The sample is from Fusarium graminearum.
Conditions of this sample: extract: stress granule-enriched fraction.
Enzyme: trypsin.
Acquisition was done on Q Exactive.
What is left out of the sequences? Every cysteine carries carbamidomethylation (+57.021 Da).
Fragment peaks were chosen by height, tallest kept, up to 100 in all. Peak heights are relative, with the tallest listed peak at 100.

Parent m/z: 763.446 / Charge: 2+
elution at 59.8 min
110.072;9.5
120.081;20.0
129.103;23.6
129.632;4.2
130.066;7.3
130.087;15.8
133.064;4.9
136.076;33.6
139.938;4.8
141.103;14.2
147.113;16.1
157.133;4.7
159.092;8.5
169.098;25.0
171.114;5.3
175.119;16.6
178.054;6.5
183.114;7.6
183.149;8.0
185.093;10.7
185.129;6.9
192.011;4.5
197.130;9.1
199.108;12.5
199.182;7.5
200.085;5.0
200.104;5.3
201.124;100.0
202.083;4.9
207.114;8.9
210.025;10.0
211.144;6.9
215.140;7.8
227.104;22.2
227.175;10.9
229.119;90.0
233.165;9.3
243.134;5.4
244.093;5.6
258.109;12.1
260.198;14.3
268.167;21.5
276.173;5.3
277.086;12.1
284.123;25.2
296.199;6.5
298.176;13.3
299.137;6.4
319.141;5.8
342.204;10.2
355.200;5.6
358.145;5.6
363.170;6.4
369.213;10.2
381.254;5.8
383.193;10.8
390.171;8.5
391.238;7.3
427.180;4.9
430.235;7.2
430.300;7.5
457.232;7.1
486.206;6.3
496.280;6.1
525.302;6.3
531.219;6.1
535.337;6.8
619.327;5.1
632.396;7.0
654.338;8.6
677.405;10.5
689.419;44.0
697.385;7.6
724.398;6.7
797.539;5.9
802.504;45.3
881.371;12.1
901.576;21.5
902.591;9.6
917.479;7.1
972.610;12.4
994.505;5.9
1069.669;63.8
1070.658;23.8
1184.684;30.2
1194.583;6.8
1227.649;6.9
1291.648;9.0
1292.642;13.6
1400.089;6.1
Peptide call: DLIDPAVIGTTGILK
Match confidence: almost certain
Modifications: none
Elemental formula: C69H120N16O22
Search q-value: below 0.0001
Precursor neutral mass: 1524.877 Da
Order not fixed by the main ion series: D1-L2, G12-I13
Annotated peaks: 201.124 [a2], 229.119 [b2], 1069.669 [y11], 802.504 [y8], 689.419 [y7], 1184.684 [y12], 284.123 [int DPA], 169.098 [int PA], 129.103 [y1-H2O], 268.167 [int PAV], 901.576 [y9], 147.113 [y1], 130.087 [y1-NH3], 260.198 [y2], 141.103 [int PA-CO], 972.610 [y10], 227.175 [int LI], 383.193 [int DPAV], 342.204 [b3], 430.300 [y4], 199.182 [int LI-CO], 457.232 [b4], 632.396 [y6], 535.337 [y11 2+], 724.398 [b7], 171.114 [int AV]